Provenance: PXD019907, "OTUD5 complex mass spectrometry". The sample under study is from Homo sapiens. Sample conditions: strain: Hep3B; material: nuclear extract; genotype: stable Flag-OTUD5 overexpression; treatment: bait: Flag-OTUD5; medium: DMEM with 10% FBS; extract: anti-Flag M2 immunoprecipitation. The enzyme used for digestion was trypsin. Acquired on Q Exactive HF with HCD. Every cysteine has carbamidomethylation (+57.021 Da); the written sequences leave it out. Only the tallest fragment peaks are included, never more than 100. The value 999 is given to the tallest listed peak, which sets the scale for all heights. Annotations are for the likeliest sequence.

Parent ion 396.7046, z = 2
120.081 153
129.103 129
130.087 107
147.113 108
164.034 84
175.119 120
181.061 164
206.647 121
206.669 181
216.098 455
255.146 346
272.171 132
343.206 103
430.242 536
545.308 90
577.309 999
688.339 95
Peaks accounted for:
175.119  y1+ +R
272.171  y2+ +P
343.206  y3+ +A
430.242  y4+ +S
577.309  y5+ +F
216.098  b2+ +SQ
255.146  y2-NH3+
688.339  y6-NH3+
120.081  imm(F)
Best candidate: SQFSAPR, very strong, 99%
Mass error: +2.6 ppm
From protein: Caprin-1 (CAPRIN1, Q14444)
Protein's organism: Homo sapiens
Measured neutral mass: 791.395 Da
Cleavage: one end was not made by the enzyme
Residues the ladder does not order: S1-Q2